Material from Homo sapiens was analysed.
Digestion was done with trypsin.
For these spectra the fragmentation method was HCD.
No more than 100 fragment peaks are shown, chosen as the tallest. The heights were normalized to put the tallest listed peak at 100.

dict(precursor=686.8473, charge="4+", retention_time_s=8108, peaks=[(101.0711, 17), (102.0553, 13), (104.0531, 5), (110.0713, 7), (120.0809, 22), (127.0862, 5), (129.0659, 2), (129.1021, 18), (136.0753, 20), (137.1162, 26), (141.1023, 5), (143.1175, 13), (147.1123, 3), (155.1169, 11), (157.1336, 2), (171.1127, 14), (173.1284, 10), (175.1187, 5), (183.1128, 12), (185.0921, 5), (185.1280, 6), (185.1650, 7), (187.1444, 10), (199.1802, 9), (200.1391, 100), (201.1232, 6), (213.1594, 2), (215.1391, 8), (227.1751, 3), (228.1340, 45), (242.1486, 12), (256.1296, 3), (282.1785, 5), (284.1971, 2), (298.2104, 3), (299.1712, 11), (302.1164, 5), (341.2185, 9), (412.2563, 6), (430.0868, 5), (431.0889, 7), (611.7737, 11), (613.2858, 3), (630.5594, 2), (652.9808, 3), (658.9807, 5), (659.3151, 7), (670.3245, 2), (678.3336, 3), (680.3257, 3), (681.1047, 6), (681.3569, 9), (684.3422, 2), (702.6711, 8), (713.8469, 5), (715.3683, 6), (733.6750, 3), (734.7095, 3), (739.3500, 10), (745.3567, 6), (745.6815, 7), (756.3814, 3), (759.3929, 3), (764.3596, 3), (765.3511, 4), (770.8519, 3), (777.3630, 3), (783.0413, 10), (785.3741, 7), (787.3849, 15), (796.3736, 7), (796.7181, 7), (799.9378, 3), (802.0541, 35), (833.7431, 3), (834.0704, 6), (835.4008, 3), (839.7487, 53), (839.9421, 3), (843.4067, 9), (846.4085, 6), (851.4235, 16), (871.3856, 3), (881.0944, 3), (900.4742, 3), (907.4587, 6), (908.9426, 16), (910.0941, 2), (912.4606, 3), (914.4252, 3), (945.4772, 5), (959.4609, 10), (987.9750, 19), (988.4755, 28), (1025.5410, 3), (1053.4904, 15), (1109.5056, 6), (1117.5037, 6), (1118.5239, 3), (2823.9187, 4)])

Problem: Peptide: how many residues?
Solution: Peptide length = 25 residues.

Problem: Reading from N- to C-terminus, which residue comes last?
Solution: Arginine (R).

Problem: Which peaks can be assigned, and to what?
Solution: 175.1187 (y1); 678.3336 (y12^2+); 713.8469 (y13^2+); 787.3849 (y14^2+); 851.4235 (y15^2+); 908.9426 (y16^2+); 959.4609 (y17^2+); 987.9750 (y18^2+); 658.9807 (y18^3+); 1053.4904 (y19^2+); 702.6711 (y19^3+); 1117.5037 (y20^2+); 745.3567 (y20^3+); 783.0413 (y21^3+); 802.0541 (y22^3+); 839.7487 (y23^3+); 228.1340 (b2); 341.2185 (b3); 200.1391 (a2); 143.1175 (internal IG-CO); 171.1127 (internal IG); 199.1802 (internal II-CO); 227.1751 (internal II); 242.1486 (internal LQ); 284.1971 (internal IIG); 299.1712 (internal GLQ); 412.2563 (internal IGLQ); 101.0711 (immonium Q); 104.0531 (immonium M); 120.0809 (immonium F); 136.0753 (immonium Y); 659.3151 (y18^3+ isotope); 988.4755 (y18^2+ isotope)

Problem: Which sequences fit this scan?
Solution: NIIGLQMGTN[Deamidated]KFASQQGMTAYGTRR
Conf.: very high, 99%

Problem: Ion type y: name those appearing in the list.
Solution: y1, y12, y13, y14, y15, y16, y17, y18, y19, y20, y21, y22 and y23.

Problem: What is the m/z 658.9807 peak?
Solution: m/z 658.9807 = y18^3+; the last 18 residues (GTNKFASQQGMTAYGTRR), charge 3+.

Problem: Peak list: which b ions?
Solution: b2 and b3.

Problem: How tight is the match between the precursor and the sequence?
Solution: Expected m/z 686.8456; deviation +2.4 ppm.